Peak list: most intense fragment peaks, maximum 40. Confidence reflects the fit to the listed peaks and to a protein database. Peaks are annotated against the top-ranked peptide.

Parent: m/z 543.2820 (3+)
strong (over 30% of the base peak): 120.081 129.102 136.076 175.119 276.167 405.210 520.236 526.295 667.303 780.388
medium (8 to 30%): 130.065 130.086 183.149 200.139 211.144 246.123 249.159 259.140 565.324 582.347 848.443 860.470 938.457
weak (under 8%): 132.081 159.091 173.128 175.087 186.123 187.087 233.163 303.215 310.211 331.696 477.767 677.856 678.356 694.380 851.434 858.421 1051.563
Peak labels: 175.119 y1, 276.167 y2, 405.210 y3, 520.236 y4, 667.303 y5, 780.388 y6, 851.434 y7, 938.457 y8, 848.443 b8, 259.140 y2-NH3, 129.102 a2, 186.123 int GK, 120.081 imm(F), 136.076 imm(Y)
Candidate peptides:
- VGKEYISALFDETR, secure
Modified residues: none
Elemental formula: C73H114N18O24
Intensity explained: 63%
Cleavages seen: 8 of 13
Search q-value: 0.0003
Taxon: Dreissena polymorpha
Order taken from the database: V1-I6

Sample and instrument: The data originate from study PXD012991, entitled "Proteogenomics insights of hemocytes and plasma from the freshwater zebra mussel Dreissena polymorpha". The sample is from Dreissena polymorpha. Digestion: trypsin. Spectra from Q Exactive.